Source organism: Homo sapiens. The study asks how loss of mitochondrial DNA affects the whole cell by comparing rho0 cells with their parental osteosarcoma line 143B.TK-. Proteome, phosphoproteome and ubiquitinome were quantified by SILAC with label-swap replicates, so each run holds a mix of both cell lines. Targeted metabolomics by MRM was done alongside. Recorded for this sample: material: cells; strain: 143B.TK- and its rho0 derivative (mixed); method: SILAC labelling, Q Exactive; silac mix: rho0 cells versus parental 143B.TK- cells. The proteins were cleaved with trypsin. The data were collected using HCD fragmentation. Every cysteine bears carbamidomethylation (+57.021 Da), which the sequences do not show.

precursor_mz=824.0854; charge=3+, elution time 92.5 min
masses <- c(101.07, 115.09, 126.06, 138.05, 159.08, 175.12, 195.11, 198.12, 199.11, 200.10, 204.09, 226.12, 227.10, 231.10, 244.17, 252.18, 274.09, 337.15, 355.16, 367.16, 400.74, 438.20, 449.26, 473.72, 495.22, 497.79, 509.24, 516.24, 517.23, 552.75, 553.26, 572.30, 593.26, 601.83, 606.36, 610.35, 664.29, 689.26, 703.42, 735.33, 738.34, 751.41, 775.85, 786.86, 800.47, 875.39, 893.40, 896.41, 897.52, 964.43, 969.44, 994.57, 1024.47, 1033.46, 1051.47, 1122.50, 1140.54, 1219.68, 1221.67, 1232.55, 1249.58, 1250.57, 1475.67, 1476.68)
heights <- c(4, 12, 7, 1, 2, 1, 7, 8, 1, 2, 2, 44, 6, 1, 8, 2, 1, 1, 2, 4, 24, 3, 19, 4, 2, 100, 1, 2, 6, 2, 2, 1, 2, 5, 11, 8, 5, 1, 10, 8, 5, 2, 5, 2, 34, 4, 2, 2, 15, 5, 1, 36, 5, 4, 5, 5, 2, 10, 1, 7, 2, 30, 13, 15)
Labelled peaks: y2 244.17, y6 606.36, y7 703.42, y8 800.47, y8++ 400.74, y9 897.52, y9++ 449.26, y10 994.57, y10++ 497.79, y12 1219.68, y12++ 610.35, b2 227.10, b6 593.26, b7 664.29, b8 735.33, b10 893.40, b11 964.43, b12 1051.47, b13 1122.50, b14 1250.57, b16 1475.67, y12-NH3++ 601.83, b10-H2O 875.39, b12-H2O 1033.46, b14-H2O 1232.55, a2 199.11, internal-GT 159.08, internal-PP 195.11, internal-QP-CO 198.12, internal-AQ 200.10, internal-QP 226.12, internal-PDAA 355.16, internal-PGPD 367.16, internal-PGPDA 438.20, internal-PGPDAA 509.24, immonium Q 101.07, b16 iso1 1476.68
Assignment: PEPGPDAAGTASAQPQPPPPPPPAPK isolated at M+1
Confidence in the match: 90%
PTMs: none; Molecular formula: C111H169N29O35; Matched intensity: 86%; Order taken from the database: P1-E2, P3-D6, G9-T10, P15-Q16, P21-A24, P25-K26